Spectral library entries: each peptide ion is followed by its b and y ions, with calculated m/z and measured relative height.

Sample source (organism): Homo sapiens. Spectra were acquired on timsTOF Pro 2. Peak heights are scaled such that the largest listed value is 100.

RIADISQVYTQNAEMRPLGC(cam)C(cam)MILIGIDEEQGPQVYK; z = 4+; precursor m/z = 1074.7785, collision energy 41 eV
310.176 , 100 (y2+);
456.257 , 20 (b4+);
691.377 , 30 (y6+);
1192.548 , 56 (y10+);
1232.580 , 64 (b21++);
1288.637 , 20 (y22++);
1305.632 , 98 (y11+);
1354.642 , 44 (b23++);
1411.184 , 52 (b24++)

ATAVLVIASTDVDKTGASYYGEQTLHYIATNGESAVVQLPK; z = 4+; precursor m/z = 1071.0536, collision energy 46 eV
343.198 , 18 (b4+);
357.250 , 78 (y3+);
456.282 , 65 (b5+);
485.308 , 43 (y4+);
555.350 , 42 (b6+);
584.377 , 100 (y5+);
668.434 , 20 (b7+);
683.445 , 43 (y6+);
754.482 , 42 (y7+);
841.514 , 90 (y8+);
1014.020 , 85 (b20++);
1027.578 , 63 (y10+);
1042.578 , 93 (b11+);
1128.087 , 85 (y21++);
1141.646 , 48 (b12+);
1209.619 , 23 (y22++);
1313.706 , 58 (y13+);
1334.666 , 65 (y24++);
1346.677 , 43 (b26++);
1370.185 , 85 (y25++);
1520.269 , 37 (b29++)

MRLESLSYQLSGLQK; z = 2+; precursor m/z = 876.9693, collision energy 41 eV
275.171 , 42 (y2+);
288.149 , 42 (b2+);
388.255 , 23 (y3+);
445.277 , 64 (y4+);
530.276 , 100 (b4+);
532.309 , 85 (y5+);
617.308 , 13 (b5+);
645.393 , 59 (y6+);
730.392 , 23 (b6+);
773.452 , 52 (y7+);
817.424 , 53 (b7+);
980.487 , 11 (b8+);
1023.547 , 60 (y9+);
1108.546 , 43 (b9+);
1221.630 , 22 (b10+);
1223.663 , 10 (y11+);
1308.662 , 30 (b11+);
1352.706 , 12 (y12+);
1365.683 , 41 (b12+);
1478.767 , 27 (b13+);
1606.826 , 64 (b14+)

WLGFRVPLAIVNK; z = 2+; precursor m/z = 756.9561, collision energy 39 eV
261.156 , 49 (y2+);
300.171 , 40 (b2+);
360.224 , 100 (y3+);
473.308 , 29 (y4+);
544.345 , 28 (y5+);
660.362 , 26 (b5+);
754.482 , 45 (y7+);
759.430 , 24 (b6+);
853.551 , 44 (y8+);
969.567 , 97 (b8+);
1009.652 , 26 (y9+);
1040.604 , 81 (b9+);
1153.688 , 43 (b10+);
1213.742 , 54 (y11+);
1252.756 , 25 (b11+);
1366.799 , 38 (b12+)

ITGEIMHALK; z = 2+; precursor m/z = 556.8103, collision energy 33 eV
331.234 , 100 (y3+);
401.203 , 56 (b4+);
468.293 , 62 (y4+);
599.333 , 50 (y5+);
712.417 , 44 (y6+);
841.460 , 20 (y7+);
853.424 , 68 (b8+);
898.482 , 50 (y8+);
999.529 , 100 (y9+)

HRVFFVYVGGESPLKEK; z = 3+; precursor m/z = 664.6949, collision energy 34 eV
259.171 , 73 (y4++);
294.167 , 19 (b2+);
344.190 , 97 (b5++);
393.236 , 41 (b3+);
393.724 , 32 (b6++);
404.250 , 56 (y3+);
472.756 , 39 (y9++);
475.256 , 31 (b7++);
522.290 , 17 (y10++);
524.790 , 16 (b8++);
540.304 , 13 (b4+);
603.822 , 69 (y11++);
614.387 , 40 (y5+);
646.333 , 15 (b11++);
687.373 , 100 (b5+);
701.419 , 13 (y6+);
786.441 , 17 (b6+);
830.462 , 91 (y7+);
887.483 , 56 (y8+);
944.505 , 75 (y9+);
949.504 , 81 (b7+);
1043.573 , 61 (y10+);
1048.573 , 76 (b8+);
1162.616 , 28 (b10+);
1206.636 , 73 (y11+);
1291.658 , 16 (b11+)

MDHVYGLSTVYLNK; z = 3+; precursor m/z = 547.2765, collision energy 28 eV
247.075 , 100 (b2+);
318.689 , 71 (y5++);
374.240 , 37 (y3+);
384.134 , 38 (b3+);
483.202 , 35 (b4+);
537.303 , 51 (y4+);
636.372 , 29 (y5+);
703.287 , 26 (b6+);
737.419 , 44 (y6+);
816.371 , 12 (b7+);
824.451 , 27 (y7+)

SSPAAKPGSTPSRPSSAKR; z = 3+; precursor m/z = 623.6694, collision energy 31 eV
343.161 , 24 (b4+);
414.198 , 46 (b5+);
664.357 , 52 (y13++);
728.405 , 100 (y14++);
799.442 , 47 (y16++);
847.968 , 36 (y17++)

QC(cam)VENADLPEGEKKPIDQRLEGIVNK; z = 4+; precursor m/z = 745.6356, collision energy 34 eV
289.096 , 71 (b2+);
388.165 , 93 (b3+);
528.812 , 73 (y9++);
691.394 , 93 (y12++);
755.441 , 80 (y13++);
912.521 , 100 (y16++);
930.399 , 40 (b8+);
1025.568 , 53 (y18++);
1082.110 , 29 (y19++);
1381.780 , 14 (y12+)

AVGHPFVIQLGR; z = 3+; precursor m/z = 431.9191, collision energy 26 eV
232.140 , 48 (y2+);
345.224 , 100 (y3+);
365.193 , 41 (b4+);
462.246 , 18 (b5+);
465.282 , 15 (y8++);
473.283 , 65 (y4+);
586.367 , 37 (y5+);
609.314 , 36 (b6+);
685.436 , 6 (y6+);
708.383 , 27 (b7+);
832.504 , 32 (y7+);
929.557 , 13 (y8+)